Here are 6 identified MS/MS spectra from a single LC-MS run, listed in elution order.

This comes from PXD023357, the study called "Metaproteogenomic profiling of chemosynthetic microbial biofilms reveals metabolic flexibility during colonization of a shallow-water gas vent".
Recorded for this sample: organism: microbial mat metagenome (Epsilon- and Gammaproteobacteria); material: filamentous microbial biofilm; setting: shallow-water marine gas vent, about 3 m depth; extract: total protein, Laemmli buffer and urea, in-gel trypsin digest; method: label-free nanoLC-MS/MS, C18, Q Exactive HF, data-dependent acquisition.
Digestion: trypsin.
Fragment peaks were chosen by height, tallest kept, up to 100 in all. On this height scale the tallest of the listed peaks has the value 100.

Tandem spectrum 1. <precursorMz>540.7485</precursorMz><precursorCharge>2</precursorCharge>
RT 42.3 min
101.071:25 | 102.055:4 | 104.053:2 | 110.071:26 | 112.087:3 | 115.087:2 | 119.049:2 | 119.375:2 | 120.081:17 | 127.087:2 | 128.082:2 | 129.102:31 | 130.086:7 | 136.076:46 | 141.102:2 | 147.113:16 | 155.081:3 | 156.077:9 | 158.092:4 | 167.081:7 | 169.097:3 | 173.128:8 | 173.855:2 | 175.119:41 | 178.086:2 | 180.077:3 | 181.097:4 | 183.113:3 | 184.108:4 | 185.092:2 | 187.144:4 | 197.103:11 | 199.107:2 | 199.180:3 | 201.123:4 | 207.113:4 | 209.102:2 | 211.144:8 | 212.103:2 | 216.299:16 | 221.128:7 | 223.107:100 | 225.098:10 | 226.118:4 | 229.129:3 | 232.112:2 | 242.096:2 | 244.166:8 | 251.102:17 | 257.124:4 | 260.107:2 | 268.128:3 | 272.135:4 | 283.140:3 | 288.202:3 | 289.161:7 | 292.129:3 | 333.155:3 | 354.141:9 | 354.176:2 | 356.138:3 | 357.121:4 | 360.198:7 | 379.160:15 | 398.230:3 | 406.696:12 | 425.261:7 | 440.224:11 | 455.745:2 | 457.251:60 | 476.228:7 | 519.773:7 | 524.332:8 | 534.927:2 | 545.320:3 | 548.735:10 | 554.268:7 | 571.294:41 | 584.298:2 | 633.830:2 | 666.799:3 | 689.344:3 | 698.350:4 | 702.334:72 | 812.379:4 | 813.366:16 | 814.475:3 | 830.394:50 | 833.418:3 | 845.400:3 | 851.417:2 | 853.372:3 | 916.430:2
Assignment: SYQMNPANR (high, 99%)
Assignments: imm Q = 101.071, imm M = 104.053, imm R-NH3 = 112.087, imm Y = 136.076, internal-PA-CO = 141.102, y1-NH3 = 158.092, internal-PA = 169.097, y1 = 175.119, internal-NP-CO = 184.108, internal-NP = 212.103, a2 = 223.107, y4^2+ = 229.129, internal-QM-CO = 232.112, b2 = 251.102, internal-QM = 260.107, y2-NH3 = 272.135, internal-NPA = 283.140, y2 = 289.161, internal-YQ = 292.129, y3 = 360.198, b3 = 379.160, y4-NH3 = 440.224, y4 = 457.251, y5-NH3 = 554.268, y5 = 571.294, y6 = 702.334, y7-NH3 = 813.366, y7 = 830.394

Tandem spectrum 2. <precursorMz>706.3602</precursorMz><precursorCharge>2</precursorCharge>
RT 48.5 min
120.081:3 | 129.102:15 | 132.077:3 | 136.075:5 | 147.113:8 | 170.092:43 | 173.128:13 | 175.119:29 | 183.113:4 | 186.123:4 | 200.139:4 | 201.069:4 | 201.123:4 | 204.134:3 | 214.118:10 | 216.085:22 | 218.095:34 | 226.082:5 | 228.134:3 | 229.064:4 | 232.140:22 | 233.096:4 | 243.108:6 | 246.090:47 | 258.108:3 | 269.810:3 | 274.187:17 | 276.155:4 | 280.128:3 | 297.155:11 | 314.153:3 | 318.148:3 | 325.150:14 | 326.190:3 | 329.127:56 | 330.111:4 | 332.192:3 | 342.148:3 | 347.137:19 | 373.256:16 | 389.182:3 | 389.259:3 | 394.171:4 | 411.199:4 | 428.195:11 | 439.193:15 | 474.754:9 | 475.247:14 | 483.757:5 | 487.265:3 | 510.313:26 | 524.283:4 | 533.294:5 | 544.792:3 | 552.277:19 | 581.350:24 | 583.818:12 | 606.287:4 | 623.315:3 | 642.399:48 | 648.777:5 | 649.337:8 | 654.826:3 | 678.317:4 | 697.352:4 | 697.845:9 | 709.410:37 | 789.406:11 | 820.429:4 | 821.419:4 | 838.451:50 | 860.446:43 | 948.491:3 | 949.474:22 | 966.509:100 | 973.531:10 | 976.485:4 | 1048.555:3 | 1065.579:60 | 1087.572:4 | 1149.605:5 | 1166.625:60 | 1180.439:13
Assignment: (pyro)-QNVNIAEQQKEK (fairly high, 90%)
Assignments: y1-H2O = 129.102, y1 = 147.113, b2 = 226.082, y2 = 276.155, a3 = 297.155, b3 = 325.150, a4 = 411.199, b4 = 439.193, y8^2+ = 487.265, a5 = 524.283, b5 = 552.277, b6-NH3 = 606.287, b6 = 623.315, parent-H2O^2+ = 697.352, parent-NH3^2+ = 697.845, y6 = 789.406, y7 = 860.446, y8 = 973.531, y9 = 1087.572

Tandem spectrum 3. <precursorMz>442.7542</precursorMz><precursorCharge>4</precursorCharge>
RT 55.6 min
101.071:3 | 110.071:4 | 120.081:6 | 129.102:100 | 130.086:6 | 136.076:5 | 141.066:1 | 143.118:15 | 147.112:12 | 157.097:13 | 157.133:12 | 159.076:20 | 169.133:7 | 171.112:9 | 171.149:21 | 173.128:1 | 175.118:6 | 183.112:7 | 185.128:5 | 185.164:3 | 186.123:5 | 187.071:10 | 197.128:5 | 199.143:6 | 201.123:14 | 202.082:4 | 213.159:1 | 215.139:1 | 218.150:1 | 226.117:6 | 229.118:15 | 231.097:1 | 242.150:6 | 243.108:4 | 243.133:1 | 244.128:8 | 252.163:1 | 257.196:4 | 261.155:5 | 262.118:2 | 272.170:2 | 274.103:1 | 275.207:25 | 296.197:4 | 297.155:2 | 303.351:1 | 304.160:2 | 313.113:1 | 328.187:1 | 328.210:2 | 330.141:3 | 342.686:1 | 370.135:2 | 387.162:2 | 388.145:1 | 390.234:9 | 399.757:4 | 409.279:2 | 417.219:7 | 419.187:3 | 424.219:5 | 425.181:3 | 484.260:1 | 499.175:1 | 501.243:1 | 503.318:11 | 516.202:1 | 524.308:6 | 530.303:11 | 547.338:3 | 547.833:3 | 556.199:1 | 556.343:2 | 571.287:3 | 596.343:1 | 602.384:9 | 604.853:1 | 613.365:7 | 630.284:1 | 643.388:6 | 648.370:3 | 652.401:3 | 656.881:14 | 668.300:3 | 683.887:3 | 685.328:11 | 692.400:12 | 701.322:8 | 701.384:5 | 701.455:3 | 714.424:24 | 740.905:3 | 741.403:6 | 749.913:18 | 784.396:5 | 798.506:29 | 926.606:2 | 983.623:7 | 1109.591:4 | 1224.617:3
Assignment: GVIDASNQGKPVVLDKK (high, 99%)
Assignments: imm Q = 101.071, a2 = 129.102, y1-NH3 = 130.086, internal-AS-H2O = 141.066, y1 = 147.112, b2 = 157.097, internal-AS = 159.076, internal-PV-CO = 169.133, internal-VV-CO = 171.149, internal-VI-CO = 185.164, internal-GK = 186.123, internal-DA = 187.071, internal-PV = 197.128, internal-VV = 199.143, internal-ID-CO = 201.123, internal-SN = 202.082, internal-VI = 213.159, internal-ID = 229.118, internal-NQ = 243.108, internal-DK = 244.128, y4^2+ = 252.163, y2-H2O = 257.196, internal-DAS = 274.103, y2 = 275.207, internal-PVV = 296.197, internal-VID = 328.187, internal-SNQ = 330.141, internal-SNQG = 387.162, internal-DASN = 388.145, y3 = 390.234, y7^2+ = 399.757, internal-PVVL = 409.279, y4 = 503.318, internal-PVVLD = 524.308, y10-H2O^2+ = 547.338, y10-NH3^2+ = 547.833, y10^2+ = 556.343, y5 = 602.384, y11-NH3^2+ = 604.853, y11^2+ = 613.365, y12-NH3^2+ = 648.370, internal-PVVLDK = 652.401, y12^2+ = 656.881, y13-NH3^2+ = 683.887, y13^2+ = 692.400, y6 = 701.455, y14-H2O^2+ = 740.905, y14-NH3^2+ = 741.403, y14^2+ = 749.913, y7 = 798.506, y8 = 926.606, y9 = 983.623

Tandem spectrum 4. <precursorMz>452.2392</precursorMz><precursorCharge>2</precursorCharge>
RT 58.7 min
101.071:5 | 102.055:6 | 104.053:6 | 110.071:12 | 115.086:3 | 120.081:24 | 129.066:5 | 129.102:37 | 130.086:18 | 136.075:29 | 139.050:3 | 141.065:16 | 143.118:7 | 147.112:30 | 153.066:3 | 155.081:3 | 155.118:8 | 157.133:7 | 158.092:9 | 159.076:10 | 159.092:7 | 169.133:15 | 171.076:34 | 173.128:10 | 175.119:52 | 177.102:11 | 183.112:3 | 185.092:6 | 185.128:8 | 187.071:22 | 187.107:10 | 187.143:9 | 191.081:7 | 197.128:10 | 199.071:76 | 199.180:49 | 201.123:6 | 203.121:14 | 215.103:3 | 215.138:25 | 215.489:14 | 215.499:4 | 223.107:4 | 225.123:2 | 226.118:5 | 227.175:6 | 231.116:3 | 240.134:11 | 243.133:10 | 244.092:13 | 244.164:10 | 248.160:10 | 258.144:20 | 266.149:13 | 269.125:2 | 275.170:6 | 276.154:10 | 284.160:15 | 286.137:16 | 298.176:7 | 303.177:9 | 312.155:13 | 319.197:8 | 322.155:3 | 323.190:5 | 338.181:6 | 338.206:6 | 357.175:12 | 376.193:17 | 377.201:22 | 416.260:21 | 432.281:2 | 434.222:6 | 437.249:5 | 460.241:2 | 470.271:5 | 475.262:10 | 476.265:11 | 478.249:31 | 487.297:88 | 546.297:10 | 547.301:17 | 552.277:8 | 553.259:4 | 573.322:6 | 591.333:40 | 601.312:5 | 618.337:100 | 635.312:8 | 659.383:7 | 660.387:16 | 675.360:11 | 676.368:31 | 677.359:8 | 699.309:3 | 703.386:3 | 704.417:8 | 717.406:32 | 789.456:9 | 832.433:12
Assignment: ADVMALQR (high, 99%)
Assignments: imm Q = 101.071, imm M = 104.053, y1-NH3 = 158.092, a2 = 159.076, y1 = 175.119, b2 = 187.071, a3 = 258.144, b3 = 286.137, y2 = 303.177, y3 = 416.260, y4-NH3 = 470.271, y4 = 487.297, y5 = 618.337, y6 = 717.406, y7 = 832.433

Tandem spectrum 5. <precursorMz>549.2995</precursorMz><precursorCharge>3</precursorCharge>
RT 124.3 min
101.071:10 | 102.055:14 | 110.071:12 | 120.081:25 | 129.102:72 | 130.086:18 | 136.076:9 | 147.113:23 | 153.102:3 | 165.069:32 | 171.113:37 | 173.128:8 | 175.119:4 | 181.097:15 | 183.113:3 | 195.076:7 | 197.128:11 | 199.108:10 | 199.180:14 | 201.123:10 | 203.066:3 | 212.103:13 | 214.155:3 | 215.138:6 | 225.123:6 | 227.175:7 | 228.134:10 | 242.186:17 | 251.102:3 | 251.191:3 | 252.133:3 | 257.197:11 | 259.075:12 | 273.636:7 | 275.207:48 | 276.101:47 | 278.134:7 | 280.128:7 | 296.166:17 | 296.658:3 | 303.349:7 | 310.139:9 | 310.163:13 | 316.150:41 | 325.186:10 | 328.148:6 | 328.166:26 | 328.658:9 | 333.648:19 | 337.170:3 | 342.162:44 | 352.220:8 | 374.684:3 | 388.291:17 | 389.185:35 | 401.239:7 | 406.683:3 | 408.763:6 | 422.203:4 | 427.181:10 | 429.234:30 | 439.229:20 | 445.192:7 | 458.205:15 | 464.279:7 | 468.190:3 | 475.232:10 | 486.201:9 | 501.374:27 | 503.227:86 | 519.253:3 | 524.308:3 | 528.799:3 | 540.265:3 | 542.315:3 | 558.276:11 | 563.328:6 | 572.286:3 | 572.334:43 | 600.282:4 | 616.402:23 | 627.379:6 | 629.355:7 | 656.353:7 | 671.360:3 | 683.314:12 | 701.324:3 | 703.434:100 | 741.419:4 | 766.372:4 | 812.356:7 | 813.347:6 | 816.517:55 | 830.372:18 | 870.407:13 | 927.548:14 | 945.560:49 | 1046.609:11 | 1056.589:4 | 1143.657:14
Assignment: M(ox)QLNPTEISDLIKK (high, 99%)
Assignments: imm Q = 101.071, imm E = 102.055, y1-H2O = 129.102, y1-NH3 = 130.086, y1 = 147.113, internal-PT-CO = 171.113, internal-IS-CO = 173.128, internal-PT-H2O = 181.097, internal-IS-H2O = 183.113, internal-PT = 199.108, internal-LI-CO = 199.180, internal-IS = 201.123, internal-SD = 203.066, b2-CH4SO = 212.103, internal-LI = 227.175, internal-LN = 228.134, internal-IK = 242.186, y4^2+ = 251.191, y2-H2O = 257.197, b2-NH3 = 259.075, y2 = 275.207, b2 = 276.101, internal-PTE-H2O = 310.139, internal-ISD = 316.150, b3-CH4SO = 325.186, internal-PTE = 328.148, y6^2+ = 352.220, y3 = 388.291, b3 = 389.185, y7^2+ = 408.763, internal-ISDL = 429.234, b4-CH4SO = 439.229, internal-EISD = 445.192, y8-H2O^2+ = 464.279, a4 = 475.232, b4-NH3 = 486.201, y4 = 501.374, b4 = 503.227, y10-H2O^2+ = 563.328, a5 = 572.286, y10^2+ = 572.334, b5 = 600.282, y5 = 616.402, y11^2+ = 629.355, b6-H2O = 683.314, b6 = 701.324, y6 = 703.434, y13-NH3^2+ = 741.419, b7-CH4SO = 766.372, b7-H2O = 812.356, b7-NH3 = 813.347, y7 = 816.517, b7 = 830.372, y8-H2O = 927.548, y8 = 945.560, y9 = 1046.609, y10 = 1143.657

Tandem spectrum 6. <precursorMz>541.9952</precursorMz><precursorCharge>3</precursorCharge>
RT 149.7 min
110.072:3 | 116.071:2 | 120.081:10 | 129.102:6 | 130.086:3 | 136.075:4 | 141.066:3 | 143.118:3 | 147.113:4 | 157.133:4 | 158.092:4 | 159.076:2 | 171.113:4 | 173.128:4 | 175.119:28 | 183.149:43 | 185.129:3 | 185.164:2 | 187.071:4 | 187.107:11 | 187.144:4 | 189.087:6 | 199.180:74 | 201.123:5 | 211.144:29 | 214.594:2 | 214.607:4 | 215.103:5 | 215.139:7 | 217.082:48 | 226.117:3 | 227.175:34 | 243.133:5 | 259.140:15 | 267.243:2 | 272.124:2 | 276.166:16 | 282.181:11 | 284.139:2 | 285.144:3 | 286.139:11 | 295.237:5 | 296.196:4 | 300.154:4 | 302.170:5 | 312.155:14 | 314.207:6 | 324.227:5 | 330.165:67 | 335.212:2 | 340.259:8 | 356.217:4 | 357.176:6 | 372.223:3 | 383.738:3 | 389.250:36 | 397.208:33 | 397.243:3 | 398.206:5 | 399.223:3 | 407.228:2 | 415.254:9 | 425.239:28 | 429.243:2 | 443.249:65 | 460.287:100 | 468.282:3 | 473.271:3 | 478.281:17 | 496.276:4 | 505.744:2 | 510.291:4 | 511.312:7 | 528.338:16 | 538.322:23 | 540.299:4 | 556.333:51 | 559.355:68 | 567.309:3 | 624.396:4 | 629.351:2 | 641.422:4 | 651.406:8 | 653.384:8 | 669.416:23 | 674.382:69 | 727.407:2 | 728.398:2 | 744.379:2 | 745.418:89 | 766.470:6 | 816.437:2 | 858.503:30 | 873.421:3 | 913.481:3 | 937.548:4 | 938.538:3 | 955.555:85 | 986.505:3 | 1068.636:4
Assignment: LISEIIPLADVAITR (high, 99%)
Assignments: internal-VA-CO = 143.118, internal-LA-CO = 157.133, y1-NH3 = 158.092, internal-AD-CO = 159.076, internal-VA = 171.113, internal-IS-CO = 173.128, y1 = 175.119, internal-IP-CO = 183.149, internal-LA = 185.129, internal-AD = 187.071, internal-DV-CO = 187.107, internal-IT-CO = 187.144, internal-SE-CO = 189.087, a2 = 199.180, internal-IS = 201.123, internal-IP = 211.144, internal-DV = 215.103, internal-IT = 215.139, internal-SE = 217.082, b2 = 227.175, internal-EI = 243.133, y2-NH3 = 259.140, y2 = 276.166, internal-PLA = 282.181, internal-ADV = 286.139, b3-H2O = 296.196, internal-LAD = 300.154, internal-ISE-H2O = 312.155, b3 = 314.207, internal-IIP = 324.227, internal-ISE = 330.165, internal-EII = 356.217, internal-ADVA = 357.176, y3-NH3 = 372.223, y3 = 389.250, internal-PLAD = 397.208, internal-LADV = 399.223, a4 = 415.254, b4-H2O = 425.239, b4 = 443.249, y4 = 460.287, y9^2+ = 478.281, internal-PLADV = 496.276, a5 = 528.338, b5-H2O = 538.322, b5 = 556.333, y5 = 559.355, internal-PLADVA = 567.309, a6 = 641.422, b6-H2O = 651.406, b6 = 669.416, y6 = 674.382, y7-H2O = 727.407, y7-NH3 = 728.398, y7 = 745.418, b7 = 766.470, y8 = 858.503, y9-H2O = 937.548, y9-NH3 = 938.538, y9 = 955.555, y10 = 1068.636